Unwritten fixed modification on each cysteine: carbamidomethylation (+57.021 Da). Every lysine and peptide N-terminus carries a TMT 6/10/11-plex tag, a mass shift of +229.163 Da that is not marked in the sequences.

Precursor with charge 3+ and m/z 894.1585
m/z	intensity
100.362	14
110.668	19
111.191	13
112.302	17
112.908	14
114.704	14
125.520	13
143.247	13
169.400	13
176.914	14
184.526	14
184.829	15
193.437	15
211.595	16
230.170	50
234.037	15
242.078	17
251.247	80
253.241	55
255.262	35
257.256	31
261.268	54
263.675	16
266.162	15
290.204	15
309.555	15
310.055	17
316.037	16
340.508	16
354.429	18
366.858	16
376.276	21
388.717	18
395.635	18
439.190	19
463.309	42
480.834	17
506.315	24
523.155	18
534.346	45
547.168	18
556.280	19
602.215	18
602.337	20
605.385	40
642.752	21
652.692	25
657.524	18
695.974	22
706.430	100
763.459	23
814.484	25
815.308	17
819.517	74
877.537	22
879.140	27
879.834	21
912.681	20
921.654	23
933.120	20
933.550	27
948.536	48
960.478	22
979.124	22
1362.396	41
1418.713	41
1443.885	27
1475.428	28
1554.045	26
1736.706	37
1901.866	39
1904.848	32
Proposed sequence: YLVTLGGQDDGSVVVWDLASK
ID confidence: 0.90
Close rivals: none found
Modifications: only the fixed ones
Molecular formula: C116[13C]8H196N26[15N]2O37
Calculated mass: 2679.4525 Da
Matched intensity: 27%
Bonds covered: 9 of 20
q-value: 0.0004
Source protein: Cilia- and flagella-associated protein 52 (MGAL_10B001366, A0A8B6F1U6)
Residues: 123-143
Neutral mass: 2679.454 Da
Order taken from the database: Y1-L2, Q8-V15, W16-L18
Labelled peaks: b4 at 706.430; b5 at 819.517; whole tag at 230.170; y6 at 948.536; y3 at 534.346; y2 at 463.309; b12-NH3 at 1418.713; b3 at 605.385; b7 at 933.550; b2 at 506.315; y1 at 376.276

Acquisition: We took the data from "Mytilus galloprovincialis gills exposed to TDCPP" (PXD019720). Derived from Mytilus galloprovincialis. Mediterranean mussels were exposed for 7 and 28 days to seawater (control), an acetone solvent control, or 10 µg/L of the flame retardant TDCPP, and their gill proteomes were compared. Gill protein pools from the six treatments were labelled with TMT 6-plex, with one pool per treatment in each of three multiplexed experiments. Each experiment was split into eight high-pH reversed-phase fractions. Recorded for this sample: run type: fraction series; material: gills; mixed conditions: control, solvent control (acetone) and TDCPP 10 µg/L at 7 and 28 days; extract: high pH reversed-phase peptide fraction; fraction: fraction 6. Proteolytic enzyme: trypsin. Acquired on LTQ Orbitrap Elite.